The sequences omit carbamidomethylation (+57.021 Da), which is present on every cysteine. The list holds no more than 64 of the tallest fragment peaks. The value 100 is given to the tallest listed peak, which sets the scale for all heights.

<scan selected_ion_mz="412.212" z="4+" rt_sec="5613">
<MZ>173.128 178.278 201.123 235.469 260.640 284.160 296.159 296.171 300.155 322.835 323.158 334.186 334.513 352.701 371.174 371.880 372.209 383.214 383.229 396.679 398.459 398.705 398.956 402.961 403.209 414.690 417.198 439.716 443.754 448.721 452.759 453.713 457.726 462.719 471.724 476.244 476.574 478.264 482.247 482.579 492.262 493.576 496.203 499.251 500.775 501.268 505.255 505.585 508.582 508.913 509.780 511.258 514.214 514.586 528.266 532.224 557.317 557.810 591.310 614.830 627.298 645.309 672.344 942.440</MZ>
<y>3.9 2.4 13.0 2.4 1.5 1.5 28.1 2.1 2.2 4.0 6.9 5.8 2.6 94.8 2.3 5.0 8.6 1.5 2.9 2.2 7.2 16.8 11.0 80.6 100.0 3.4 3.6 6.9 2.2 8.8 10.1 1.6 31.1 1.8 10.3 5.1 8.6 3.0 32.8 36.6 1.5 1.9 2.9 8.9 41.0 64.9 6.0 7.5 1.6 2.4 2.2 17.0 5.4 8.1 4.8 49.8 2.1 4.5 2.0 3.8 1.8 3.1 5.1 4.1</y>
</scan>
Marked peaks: 173.13 a2, 201.12 b2, 235.47 y6+++, 260.64 y4++, 284.16 b3-H2O, 296.16 y5++, 334.51 y9+++, 352.70 y6++, 372.21 y10+++, 383.21 y3, 417.20 b4, 443.75 y8-H2O++, 452.76 y8++, 482.58 y13+++, 492.26 y9-H2O++, 501.27 y9++, 514.21 b5-H2O, 532.22 b5, 557.81 y10++, 591.31 y5, 627.30 b6-H2O, 645.31 b6, 942.44 b9
ID: LSTDDLN[Ammonia-loss]SLIAHAHR (90%)
PTMs: ammonia loss on N7
Bond coverage: 9 of 14
Protein's organism: Mus musculus
Neutral mass: 1644.819 Da
Stretches of unproven order: L1-S2, T3-D4, S8-L9, A13-R15

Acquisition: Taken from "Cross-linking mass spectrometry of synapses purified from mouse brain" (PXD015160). Sample: Mus musculus. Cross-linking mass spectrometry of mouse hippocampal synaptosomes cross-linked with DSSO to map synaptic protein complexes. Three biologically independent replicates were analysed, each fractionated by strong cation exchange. Recorded for this sample: material: hippocampal synaptosomes; treatment: DSSO cross-linking. Digestion was done with trypsin. The instrument in this experiment was LTQ Orbitrap; ions were fragmented by CID.